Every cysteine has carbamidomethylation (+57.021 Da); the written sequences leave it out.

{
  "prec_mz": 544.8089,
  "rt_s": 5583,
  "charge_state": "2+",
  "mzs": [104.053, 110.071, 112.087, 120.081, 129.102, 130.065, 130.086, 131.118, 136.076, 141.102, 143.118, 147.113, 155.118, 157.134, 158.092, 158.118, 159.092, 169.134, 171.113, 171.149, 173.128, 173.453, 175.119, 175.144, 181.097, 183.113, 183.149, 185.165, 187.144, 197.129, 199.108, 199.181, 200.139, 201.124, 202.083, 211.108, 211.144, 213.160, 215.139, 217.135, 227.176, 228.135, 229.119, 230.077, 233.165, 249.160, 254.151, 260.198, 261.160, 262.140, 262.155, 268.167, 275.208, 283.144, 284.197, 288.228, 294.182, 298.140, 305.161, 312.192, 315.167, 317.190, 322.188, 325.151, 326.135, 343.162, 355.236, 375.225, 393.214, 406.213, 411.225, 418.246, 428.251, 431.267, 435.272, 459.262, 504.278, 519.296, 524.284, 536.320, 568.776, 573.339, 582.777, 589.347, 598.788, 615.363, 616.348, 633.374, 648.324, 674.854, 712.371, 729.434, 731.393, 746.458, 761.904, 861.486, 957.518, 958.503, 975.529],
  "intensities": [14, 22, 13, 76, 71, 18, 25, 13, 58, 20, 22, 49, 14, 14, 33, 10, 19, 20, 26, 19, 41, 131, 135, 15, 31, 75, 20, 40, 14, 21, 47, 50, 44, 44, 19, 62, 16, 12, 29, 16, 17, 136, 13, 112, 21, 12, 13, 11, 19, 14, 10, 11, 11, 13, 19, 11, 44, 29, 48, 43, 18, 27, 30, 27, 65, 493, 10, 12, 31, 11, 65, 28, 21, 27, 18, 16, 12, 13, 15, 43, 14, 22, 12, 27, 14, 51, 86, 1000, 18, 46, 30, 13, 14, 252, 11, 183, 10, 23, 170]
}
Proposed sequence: INDIPTLFR
Confidence: 0.99
Mods: none | Formula: C50H81N13O14 | Explained intensity: 73% | Protein match: Leucine-rich repeat domain-containing protein (HMPREF0397_1019, D5RCT4) | Protein positions: 115-123 | Protein's organism: Fusobacterium nucleatum | Order not shown by the fragments: none
Peaks accounted for: 633.37 -> y5, 343.16 -> b3, 746.46 -> y6, 861.49 -> y7, 975.53 -> y8, 228.14 -> b2, 175.12 -> y1, 230.08 -> ND internal, 616.35 -> y5-NH3, 120.08 -> imm F, 326.14 -> b3-NH3, 211.11 -> b2-NH3, 615.36 -> y5-H2O, 305.16 -> y2-NH3, 199.11 -> PT internal, 294.18 -> IPT-H2O internal, 200.14 -> a2, 201.12 -> DI-CO internal, 312.19 -> IPT internal, 536.32 -> y4, 158.09 -> y1-NH3, 181.10 -> PT-H2O internal, 322.19 -> y2, 215.14 -> TL internal, 418.25 -> y3-NH3, 325.15 -> b3-H2O, 317.19 -> y5 2+, 171.11 -> PT-CO internal, 958.50 -> y8-NH3, 233.17 -> LF-CO internal, 197.13 -> TL-H2O internal, 183.15 -> IP-CO internal, 261.16 -> LF internal, 202.08 -> ND-CO internal, 435.27 -> y3, 315.17 -> a3, 211.14 -> IP internal, 459.26 -> PTLF internal, 187.14 -> TL-CO internal, 729.43 -> y6-NH3, 229.12 -> DI internal, 519.30 -> y4-NH3, 112.09 -> imm R-NH3, 957.52 -> y8-H2O

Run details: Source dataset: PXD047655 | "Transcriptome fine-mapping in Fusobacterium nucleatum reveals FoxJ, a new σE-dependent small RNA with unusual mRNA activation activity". Organism of origin: Fusobacterium nucleatum subsp. nucleatum ATCC 23726. Conditions of this sample: strain: ATCC 23726; material: cells; genome: NZ_CP028109.1. Proteolysis was carried out with trypsin. Acquisition details: instrument Orbitrap Fusion, fragmentation HCD.